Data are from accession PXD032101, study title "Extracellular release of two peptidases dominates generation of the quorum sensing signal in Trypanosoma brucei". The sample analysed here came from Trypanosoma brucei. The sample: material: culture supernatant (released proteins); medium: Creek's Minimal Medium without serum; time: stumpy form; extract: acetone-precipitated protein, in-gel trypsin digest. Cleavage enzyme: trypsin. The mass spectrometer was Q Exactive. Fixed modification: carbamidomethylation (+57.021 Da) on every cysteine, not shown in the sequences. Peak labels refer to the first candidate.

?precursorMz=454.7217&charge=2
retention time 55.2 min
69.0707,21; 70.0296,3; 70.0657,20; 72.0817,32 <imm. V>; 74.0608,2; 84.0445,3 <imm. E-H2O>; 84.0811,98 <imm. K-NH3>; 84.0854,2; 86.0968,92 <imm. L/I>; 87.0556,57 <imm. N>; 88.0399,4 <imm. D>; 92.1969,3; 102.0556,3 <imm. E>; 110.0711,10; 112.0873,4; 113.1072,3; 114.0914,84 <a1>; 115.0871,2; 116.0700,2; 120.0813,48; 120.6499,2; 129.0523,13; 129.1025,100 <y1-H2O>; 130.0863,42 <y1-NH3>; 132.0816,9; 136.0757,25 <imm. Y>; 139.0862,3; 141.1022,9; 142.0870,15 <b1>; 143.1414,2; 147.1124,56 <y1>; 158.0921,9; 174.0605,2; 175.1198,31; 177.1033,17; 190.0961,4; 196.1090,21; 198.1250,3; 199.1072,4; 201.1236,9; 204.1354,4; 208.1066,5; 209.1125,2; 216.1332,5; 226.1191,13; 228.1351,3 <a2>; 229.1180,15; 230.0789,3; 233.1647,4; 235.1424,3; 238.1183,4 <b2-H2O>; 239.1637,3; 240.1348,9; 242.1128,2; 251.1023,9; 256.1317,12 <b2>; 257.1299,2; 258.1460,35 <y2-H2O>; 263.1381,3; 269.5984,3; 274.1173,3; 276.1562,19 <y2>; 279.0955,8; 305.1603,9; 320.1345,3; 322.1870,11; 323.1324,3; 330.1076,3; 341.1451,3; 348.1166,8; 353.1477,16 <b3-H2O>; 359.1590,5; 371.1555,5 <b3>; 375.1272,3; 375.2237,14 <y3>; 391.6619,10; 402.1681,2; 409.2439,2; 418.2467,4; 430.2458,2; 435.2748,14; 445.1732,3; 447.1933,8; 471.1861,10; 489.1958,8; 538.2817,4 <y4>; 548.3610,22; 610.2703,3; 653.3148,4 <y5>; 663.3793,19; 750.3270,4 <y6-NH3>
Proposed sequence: (+27.99)-INDYVEK (90%)
Modified residues: formylation on the N-terminus
Calculated mass: 907.4287 Da
Intensity explained: 59%
Backbone bonds with an ion: 6 of 6
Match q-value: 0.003
Order taken from the database: none